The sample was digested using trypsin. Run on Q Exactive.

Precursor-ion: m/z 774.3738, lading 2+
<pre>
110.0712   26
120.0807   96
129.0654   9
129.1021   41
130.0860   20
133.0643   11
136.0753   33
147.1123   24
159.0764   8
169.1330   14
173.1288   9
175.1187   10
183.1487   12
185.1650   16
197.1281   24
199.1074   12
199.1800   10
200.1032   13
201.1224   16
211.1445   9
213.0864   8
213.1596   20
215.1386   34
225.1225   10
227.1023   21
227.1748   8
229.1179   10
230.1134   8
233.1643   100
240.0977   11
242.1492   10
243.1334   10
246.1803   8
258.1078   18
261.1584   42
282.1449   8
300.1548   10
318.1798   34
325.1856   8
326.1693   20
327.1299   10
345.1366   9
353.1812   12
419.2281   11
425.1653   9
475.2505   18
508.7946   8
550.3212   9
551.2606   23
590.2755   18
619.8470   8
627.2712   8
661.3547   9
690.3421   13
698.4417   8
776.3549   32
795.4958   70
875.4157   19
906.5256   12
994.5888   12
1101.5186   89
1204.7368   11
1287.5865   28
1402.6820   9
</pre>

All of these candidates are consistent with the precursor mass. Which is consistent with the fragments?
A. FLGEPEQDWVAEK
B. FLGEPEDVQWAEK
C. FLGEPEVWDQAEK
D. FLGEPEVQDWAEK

C = FLGEPEVWDQAEK. Matched b and y ions by option: 7 for A, 7 for B, 10 for C and 8 for D.

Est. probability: 0.99
Matched peaks: 120.0807 = F immonium; 129.1021 = y1-H2O; 130.0860 = y1-NH3; 147.1123 = y1; 199.1074 = internal EP-CO; 200.1032 = internal QA; 201.1224 = internal EV-CO; 227.1023 = internal EP; 229.1179 = internal EV; 233.1643 = a2; 261.1584 = b2; 282.1449 = internal LGE-H2O; 300.1548 = internal LGE; 318.1798 = b3; 326.1693 = internal PEV; 475.2505 = y4; 551.2606 = y9^2; 590.2755 = y5; 627.2712 = internal PEVWD; 776.3549 = y6; 875.4157 = y7; 1101.5186 = y9; 1287.5865 = y11
Further peaks fit a co-eluting peptide: QESPLAQPPLLEVK, 2+, precursor 774.94. Ions: 246.1803 = y2; 258.1078 = b2; 345.1366 = b3; 698.4417 = y6; 795.4958 = y7; 994.5888 = y9